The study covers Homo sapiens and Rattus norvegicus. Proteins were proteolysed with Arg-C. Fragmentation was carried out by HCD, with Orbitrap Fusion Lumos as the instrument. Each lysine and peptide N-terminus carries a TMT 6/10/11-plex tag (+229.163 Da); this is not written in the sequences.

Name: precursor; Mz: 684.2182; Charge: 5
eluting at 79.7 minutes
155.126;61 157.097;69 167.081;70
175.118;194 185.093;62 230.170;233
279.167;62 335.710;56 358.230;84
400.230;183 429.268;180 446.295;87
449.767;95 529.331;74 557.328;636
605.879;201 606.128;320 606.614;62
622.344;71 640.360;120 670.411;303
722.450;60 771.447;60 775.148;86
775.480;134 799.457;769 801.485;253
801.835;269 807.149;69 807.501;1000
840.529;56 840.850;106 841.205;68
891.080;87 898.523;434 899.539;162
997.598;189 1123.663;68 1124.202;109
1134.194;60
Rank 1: QAQIEVVPSASALIIKALKEPPRDR (probable)
PTMs: only the fixed ones | Molecular formula: C145[13C]12H269N38[15N]3O42 | Theoretical neutral mass: 3416.0487 Da | Precursor mass error: +1.7 ppm | Bonds covered: 10 of 24 | Order taken from the database: S9-E20, P21-D24
Peak identities:
157.097 → internal PS-CO
167.081 → internal PS-H2O
175.118 → y1
185.093 → internal PS
230.170 → tag ion
358.230 → b1
429.268 → b2
529.331 → a3
557.328 → b3
622.344 → y5-H2O
640.360 → y5
670.411 → b4
775.148 → y17³⁺
775.480 → y17³⁺ M+1
799.457 → b5
807.501 → y18³⁺
840.529 → y19³⁺
898.523 → b6
997.598 → b7